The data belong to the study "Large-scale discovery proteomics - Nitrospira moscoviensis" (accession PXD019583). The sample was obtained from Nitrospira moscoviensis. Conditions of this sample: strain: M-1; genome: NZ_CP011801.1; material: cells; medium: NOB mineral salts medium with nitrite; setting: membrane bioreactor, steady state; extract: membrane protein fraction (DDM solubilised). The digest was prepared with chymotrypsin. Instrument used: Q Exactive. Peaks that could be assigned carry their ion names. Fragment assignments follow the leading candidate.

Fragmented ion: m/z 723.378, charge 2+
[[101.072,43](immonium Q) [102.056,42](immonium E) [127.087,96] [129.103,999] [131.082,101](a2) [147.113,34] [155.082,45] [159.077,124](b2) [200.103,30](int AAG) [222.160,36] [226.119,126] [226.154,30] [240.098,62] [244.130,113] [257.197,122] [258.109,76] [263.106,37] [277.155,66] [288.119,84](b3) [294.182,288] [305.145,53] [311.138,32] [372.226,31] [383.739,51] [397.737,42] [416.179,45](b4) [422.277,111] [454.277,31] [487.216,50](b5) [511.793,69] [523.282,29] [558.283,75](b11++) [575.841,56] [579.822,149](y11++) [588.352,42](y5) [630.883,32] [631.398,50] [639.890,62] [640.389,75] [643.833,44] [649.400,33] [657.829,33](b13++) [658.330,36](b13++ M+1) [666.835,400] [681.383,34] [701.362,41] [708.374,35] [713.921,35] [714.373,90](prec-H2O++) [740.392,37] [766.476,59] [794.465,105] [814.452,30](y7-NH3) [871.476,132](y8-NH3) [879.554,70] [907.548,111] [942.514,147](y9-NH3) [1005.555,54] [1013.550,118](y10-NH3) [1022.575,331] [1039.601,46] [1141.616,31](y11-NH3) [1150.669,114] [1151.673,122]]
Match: SAEQAAGSRTRQAL [99%]
Mods: none
Molecular formula: C57H100N22O22
Bond coverage: 7 of 13
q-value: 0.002
Taxon: Nitrospira moscoviensis
Precursor neutral mass: 1444.741 Da
Residues whose order the peaks leave open: S1-A2, A6-R9, T10-R11, Q12-A13
Likely co-fragmented peptide: GPKGRNAILDKKF, charge 2, m/z 722.43; its peaks: 155.082 [b2], 294.182 [y2], 422.277 [y3], 681.383 [b7], 794.465 [b8], 907.548 [b9], 1022.575 [b10], 1150.669 [b11]